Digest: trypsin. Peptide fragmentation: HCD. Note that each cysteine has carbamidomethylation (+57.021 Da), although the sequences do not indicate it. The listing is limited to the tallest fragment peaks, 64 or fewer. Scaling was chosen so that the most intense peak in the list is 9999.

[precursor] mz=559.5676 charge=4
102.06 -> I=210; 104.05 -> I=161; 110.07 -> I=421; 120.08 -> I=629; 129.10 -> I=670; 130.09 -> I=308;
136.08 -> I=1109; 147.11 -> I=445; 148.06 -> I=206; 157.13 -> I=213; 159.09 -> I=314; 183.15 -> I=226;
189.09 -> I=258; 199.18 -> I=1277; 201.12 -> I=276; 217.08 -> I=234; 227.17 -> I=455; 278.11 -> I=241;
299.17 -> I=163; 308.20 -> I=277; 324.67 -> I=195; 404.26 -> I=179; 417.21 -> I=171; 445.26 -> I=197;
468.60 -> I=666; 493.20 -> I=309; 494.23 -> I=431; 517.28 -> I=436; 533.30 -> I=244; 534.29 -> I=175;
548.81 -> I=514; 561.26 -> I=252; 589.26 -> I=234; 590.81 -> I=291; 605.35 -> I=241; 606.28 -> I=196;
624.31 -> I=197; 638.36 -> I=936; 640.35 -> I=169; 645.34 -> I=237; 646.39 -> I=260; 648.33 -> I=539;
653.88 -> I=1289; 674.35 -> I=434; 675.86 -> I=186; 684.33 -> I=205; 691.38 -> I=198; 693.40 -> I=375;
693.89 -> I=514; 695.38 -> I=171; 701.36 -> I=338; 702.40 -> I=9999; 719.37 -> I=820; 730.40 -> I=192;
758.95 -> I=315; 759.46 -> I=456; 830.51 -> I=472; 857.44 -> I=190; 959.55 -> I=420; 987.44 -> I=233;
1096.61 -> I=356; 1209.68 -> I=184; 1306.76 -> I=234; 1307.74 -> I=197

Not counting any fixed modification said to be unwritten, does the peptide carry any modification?
No reportable modification.

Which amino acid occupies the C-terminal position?
Lysine, written K.

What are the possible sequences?
LLGSYNALPPLHEALLERTK
Reliability: 0.99
Alternatives: none found

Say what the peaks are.
imm(E) (102.06), imm(H) (110.07), y1-H2O+ (129.10), y1-NH3+ (130.09), imm(Y) (136.08), y1+ (147.11), a2+ (199.18), b2+ (227.17), int YN (278.11), int NAL (299.17), int LPP (308.20), y3+ (404.26), int PPLH (445.26), y12+++ (468.60), y4+ (533.30), b5+ (534.29), y9++ (548.81), y10++ (605.35), int PPLHEA (645.34), y5+ (646.39), b6+ (648.33), y11++ (653.88), a7+ (691.38), y12-H2O++ (693.40), y12-NH3++ (693.89), b7-H2O+ (701.36), y12++ (702.40), b7+ (719.37), y13++ (758.95), y7+ (830.51), y8+ (959.55), y9+ (1096.61), y11+ (1306.76)

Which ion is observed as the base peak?
That's y12++ at m/z 702.40, in other words the last 12 residues (PPLHEALLERTK), charge 2+.